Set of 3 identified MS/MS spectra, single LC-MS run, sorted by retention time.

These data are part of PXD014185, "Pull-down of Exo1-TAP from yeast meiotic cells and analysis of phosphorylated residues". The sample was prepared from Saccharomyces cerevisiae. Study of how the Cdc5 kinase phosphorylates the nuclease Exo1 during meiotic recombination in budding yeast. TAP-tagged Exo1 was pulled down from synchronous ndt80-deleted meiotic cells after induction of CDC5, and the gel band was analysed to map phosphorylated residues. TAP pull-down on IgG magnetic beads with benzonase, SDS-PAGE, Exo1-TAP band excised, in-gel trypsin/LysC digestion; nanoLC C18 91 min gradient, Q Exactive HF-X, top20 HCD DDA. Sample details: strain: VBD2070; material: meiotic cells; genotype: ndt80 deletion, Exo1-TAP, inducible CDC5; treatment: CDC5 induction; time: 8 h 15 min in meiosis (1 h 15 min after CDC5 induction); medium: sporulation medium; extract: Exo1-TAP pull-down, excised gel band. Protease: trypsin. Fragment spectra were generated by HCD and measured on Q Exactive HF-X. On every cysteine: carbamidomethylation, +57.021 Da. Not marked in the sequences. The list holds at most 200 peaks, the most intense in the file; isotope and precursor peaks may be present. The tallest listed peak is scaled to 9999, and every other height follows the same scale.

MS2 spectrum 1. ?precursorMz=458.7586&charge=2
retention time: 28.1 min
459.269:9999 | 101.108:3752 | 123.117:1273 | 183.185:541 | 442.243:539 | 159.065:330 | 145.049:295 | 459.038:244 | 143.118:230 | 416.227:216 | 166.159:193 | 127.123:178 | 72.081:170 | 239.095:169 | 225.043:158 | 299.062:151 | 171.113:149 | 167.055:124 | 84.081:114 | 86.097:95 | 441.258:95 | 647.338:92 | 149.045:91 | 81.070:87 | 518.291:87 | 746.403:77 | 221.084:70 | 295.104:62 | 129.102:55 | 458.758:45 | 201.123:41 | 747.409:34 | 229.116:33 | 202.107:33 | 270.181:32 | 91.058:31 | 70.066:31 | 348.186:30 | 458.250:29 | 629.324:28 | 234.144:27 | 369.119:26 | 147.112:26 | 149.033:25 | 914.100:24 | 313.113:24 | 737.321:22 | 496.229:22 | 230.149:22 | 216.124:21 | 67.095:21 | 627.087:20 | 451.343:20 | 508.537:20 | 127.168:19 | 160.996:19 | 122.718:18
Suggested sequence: AVVEGLNSK (90%)
Cleavages seen: 6 of 8; From protein: mRNA transport regulator MTR10 (MTR10, Q99189); Organism: Saccharomyces cerevisiae
What each peak is:
72.08: V immonium
84.08: K-NH3 immonium
86.10: L/I immonium
101.11: K immonium
129.10: y1-H2O+
143.12: a2+
147.11: y1+
171.11: b2+
234.14: y2+
270.18: b3+
348.19: y3+
458.76: p++
518.29: y5+
629.32: y6-H2O+
647.34: y6+
746.40: y7+
747.41: y7+ M+1

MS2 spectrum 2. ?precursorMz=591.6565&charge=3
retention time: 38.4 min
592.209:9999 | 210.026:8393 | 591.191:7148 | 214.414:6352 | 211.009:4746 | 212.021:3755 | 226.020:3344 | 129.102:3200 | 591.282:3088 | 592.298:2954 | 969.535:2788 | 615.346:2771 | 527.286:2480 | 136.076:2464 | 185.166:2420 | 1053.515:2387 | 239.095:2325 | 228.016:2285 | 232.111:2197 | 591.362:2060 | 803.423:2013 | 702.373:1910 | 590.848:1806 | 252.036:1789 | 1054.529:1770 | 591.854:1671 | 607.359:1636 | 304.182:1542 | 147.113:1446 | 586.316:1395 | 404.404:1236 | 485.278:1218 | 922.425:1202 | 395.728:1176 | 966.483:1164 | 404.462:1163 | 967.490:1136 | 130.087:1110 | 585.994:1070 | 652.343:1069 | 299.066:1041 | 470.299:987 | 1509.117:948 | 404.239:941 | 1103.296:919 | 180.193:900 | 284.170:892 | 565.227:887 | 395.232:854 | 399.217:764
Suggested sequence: KEVIHLSYTSPNSGIK (99%)
Cleavages seen: 8 of 15; From protein: Protein transport protein SEC31 (SEC31, P38968); Organism: Saccharomyces cerevisiae
What each peak is:
129.10: y1-H2O+
130.09: y1-NH3+
136.08: Y immonium
147.11: y1+
304.18: b5++
395.23: b7-H2O++
395.73: b7-NH3++
404.24: b7++
470.30: b4+
527.29: b9-H2O++
607.36: b5+
615.35: y6+
652.34: y12++
702.37: y7+
803.42: y8+
966.48: y9+
967.49: y9+ M+1
1053.52: y10+

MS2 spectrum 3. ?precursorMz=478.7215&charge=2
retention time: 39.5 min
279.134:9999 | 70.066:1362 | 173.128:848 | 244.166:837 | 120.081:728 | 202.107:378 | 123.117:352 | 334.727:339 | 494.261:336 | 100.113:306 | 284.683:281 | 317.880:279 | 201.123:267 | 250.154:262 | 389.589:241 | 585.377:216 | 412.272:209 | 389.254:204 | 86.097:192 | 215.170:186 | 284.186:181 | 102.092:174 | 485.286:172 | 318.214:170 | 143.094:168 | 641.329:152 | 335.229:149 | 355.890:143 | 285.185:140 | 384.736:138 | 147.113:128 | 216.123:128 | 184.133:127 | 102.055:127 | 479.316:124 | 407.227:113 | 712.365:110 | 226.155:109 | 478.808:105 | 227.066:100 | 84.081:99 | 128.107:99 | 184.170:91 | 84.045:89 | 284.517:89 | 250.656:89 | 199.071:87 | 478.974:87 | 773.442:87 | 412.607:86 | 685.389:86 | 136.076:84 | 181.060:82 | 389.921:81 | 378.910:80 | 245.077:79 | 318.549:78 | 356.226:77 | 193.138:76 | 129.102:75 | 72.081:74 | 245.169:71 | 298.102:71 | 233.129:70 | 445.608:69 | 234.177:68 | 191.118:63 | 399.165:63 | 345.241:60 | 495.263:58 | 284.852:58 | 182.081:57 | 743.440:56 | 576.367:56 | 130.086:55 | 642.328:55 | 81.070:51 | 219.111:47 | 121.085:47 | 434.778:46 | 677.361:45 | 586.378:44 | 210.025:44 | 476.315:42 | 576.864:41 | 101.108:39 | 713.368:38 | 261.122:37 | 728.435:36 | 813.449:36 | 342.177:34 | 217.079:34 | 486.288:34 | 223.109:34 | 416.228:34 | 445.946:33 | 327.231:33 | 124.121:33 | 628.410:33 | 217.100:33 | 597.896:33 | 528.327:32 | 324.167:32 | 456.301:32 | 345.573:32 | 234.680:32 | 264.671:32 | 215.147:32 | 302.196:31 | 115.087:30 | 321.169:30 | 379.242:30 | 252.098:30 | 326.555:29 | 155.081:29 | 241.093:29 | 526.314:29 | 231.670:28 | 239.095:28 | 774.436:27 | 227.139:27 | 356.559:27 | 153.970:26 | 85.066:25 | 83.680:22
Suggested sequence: EDAFSYPK (99%)
Cleavages seen: 6 of 7; From protein: 26S proteasome regulatory subunit RPN2 (RPN2, A6ZVJ8); Organism: Saccharomyces cerevisiae
What each peak is:
70.07: P immonium
84.05: E-H2O immonium
84.08: K-NH3 immonium
101.11: K immonium
102.06: a1+
120.08: F immonium
121.09: F immonium M+1
129.10: y1-H2O+
130.09: y1-NH3+
136.08: Y immonium
147.11: y1+
217.08: a2+
226.16: y2-H2O+
227.07: b2-H2O+
227.14: y2-NH3+
244.17: y2+
245.08: b2+
245.17: y2+ M+1
298.10: b3-H2O+
321.17: y5++
407.23: y3+
494.26: y4+
495.26: y4+ M+1
641.33: y5+
642.33: y5+ M+1
712.37: y6+
713.37: y6+ M+1